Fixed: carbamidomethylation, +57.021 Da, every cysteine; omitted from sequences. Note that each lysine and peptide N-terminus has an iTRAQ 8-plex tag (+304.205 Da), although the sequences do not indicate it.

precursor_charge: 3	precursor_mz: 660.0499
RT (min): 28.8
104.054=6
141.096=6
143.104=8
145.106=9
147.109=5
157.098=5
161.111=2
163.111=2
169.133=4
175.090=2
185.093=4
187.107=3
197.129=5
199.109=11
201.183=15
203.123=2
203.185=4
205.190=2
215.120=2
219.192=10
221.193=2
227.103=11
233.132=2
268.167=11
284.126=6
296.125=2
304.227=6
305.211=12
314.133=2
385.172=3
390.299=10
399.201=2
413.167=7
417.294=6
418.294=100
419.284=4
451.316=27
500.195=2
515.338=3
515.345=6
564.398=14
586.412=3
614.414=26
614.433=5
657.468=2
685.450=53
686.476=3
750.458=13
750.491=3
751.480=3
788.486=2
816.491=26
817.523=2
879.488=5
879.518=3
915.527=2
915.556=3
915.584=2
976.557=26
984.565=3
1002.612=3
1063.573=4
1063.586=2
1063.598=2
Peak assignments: 104.054 (imm(M)), 157.098 (int SP-CO), 169.133 (int PV-CO), 185.093 (int SP), 187.107 (int VS), 197.129 (int PV), 227.103 (int PE), 296.125 (int SPE-H2O), 305.211 (intact tag), 314.133 (int SPE), 390.299 (a1), 399.201 (int PVAM), 418.294 (b1), 451.316 (y1), 515.345 (b2), 564.398 (y2), 586.412 (a3), 614.414 (b3), 685.450 (b4), 750.458 (y4), 816.491 (b5), 915.556 (b6), 976.557 (y6), 1063.598 (y7)
Interpretation: LPVAMVSPEGELK (99%)
PTMs: only the fixed ones; Formula: C75[13C]14H152N20[15N]2O25S; Calculated monoisotopic mass: 1977.1430 Da; Precursor error: -7.6 ppm; Bonds covered: 10 of 12; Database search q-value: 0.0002; Neutral mass: 1977.128 Da; Residues whose order the peaks leave open: P8-E9, G10-E11

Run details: The sample derives from Arachis hypogaea. Conditions of this sample: run type: fraction series; material: shell; extract: high-pH reversed-phase peptide fraction; itraq channels: mixed treatment conditions. The protein sample was treated with trypsin for digestion. Instrument used: TripleTOF 5600.